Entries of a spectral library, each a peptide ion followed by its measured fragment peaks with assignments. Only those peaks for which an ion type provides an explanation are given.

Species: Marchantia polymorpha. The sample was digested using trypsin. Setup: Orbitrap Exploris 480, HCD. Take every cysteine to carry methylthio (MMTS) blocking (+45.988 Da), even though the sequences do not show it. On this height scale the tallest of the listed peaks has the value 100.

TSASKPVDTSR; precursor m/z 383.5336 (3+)
mz 161.092 abundance 29 id a2 | mz 198.124 abundance 14 id int(SK-H2O) | mz 216.134 abundance 23 id int(SK) | mz 337.677 abundance 21 id y6^2 | mz 363.199 abundance 19 id y3 |
mz 478.224 abundance 18 id y4 | mz 524.275 abundance 10 id y10^2 | mz 577.293 abundance 16 id y5 | mz 674.344 abundance 100 id y6
Conf.: very high, 99%

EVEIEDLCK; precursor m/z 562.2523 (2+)
mz 129.102 abundance 41 id y1-H2O | mz 130.086 abundance 18 id y1-NH3 | mz 147.112 abundance 27 id y1 | mz 201.123 abundance 100 id a2 | mz 211.107 abundance 26 id b2-H2O |
mz 215.139 abundance 25 id int(EI-CO) | mz 225.123 abundance 9 id int(EI-H2O) | mz 227.066 abundance 10 id int(ED-H2O) | mz 229.118 abundance 14 id b2 | mz 243.135 abundance 11 id int(EI) |
mz 245.076 abundance 14 id int(ED) | mz 296.109 abundance 52 id y2 | mz 340.150 abundance 17 id b3-H2O | mz 358.160 abundance 26 id b3 | mz 409.194 abundance 33 id y3 |
mz 487.203 abundance 11 id int(EIED) | mz 524.221 abundance 33 id y4 | mz 635.250 abundance 12 id y5-H2O | mz 653.261 abundance 55 id y5 | mz 766.346 abundance 37 id y6 |
mz 877.379 abundance 17 id y7-H2O | mz 895.389 abundance 38 id y7
Conf.: very high, 99%